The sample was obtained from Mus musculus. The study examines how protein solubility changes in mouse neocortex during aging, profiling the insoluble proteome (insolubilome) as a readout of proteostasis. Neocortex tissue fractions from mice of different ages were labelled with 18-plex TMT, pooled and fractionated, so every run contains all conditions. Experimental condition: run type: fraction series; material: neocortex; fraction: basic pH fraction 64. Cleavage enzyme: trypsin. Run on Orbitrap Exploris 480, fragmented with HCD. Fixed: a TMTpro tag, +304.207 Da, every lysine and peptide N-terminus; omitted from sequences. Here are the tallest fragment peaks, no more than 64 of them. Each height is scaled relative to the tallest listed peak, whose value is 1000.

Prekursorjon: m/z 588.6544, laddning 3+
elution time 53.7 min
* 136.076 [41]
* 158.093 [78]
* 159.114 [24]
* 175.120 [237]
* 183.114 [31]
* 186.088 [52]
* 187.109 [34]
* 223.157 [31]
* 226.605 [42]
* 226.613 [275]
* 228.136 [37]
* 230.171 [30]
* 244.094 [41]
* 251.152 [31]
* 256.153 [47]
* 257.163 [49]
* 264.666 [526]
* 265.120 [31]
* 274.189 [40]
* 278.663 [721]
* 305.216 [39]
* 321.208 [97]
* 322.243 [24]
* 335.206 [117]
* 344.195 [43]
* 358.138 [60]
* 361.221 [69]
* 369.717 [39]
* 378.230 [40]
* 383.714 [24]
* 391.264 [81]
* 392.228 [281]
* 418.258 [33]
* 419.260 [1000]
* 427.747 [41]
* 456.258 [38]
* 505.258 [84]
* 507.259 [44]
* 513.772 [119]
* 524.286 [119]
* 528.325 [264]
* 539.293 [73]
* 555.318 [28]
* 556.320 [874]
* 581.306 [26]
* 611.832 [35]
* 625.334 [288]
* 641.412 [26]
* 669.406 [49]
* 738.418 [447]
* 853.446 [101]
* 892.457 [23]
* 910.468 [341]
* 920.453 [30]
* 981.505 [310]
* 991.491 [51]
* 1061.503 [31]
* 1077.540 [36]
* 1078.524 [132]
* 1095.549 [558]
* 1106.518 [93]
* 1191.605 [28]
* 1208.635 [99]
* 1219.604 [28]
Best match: NHLNAGDITYSVR
Assignment confidence: 99%
Chemical formula: C70[13C]7H123N21[15N]2O24
Calculated mass: 1762.9287 Da
Error: +7.2 ppm
Precursor neutral mass: 1762.941 Da
Stretches of unproven order: none
Peak identities: imm(Y) = 136.076 | y1-NH3 = 158.093 | int SV-CO = 159.114 | y1 = 175.120 | int NA = 186.088 | int SV = 187.109 | int HL-CO = 223.157 | int LN = 228.136 | int AGD = 244.094 | int HL = 251.152 | y2-NH3 = 257.163 | int TY = 265.120 | y2 = 274.189 | b2²⁺ = 278.663 | cleaved tag = 305.216 | b3²⁺ = 335.206 | y3-NH3 = 344.195 | int NAGD = 358.138 | y3 = 361.221 | y6²⁺ = 369.717 | b4-NH3²⁺ = 383.714 | a1 = 391.264 | b4²⁺ = 392.228 | b1 = 419.260 | b5²⁺ = 427.747 | b6²⁺ = 456.258 | b7-NH3²⁺ = 505.258 | y4-NH3 = 507.259 | b7²⁺ = 513.772 | y4 = 524.286 | a2 = 528.325 | b2-NH3 = 539.293 | b2 = 556.320 | b9-H2O²⁺ = 611.832 | y5 = 625.334 | a3 = 641.412 | b3 = 669.406 | y6 = 738.418 | y7 = 853.446 | y8-H2O = 892.457 | y8 = 910.468 | y9 = 981.505 | y10-H2O = 1077.540 | y10-NH3 = 1078.524 | y10 = 1095.549 | y11-NH3 = 1191.605 | y11 = 1208.635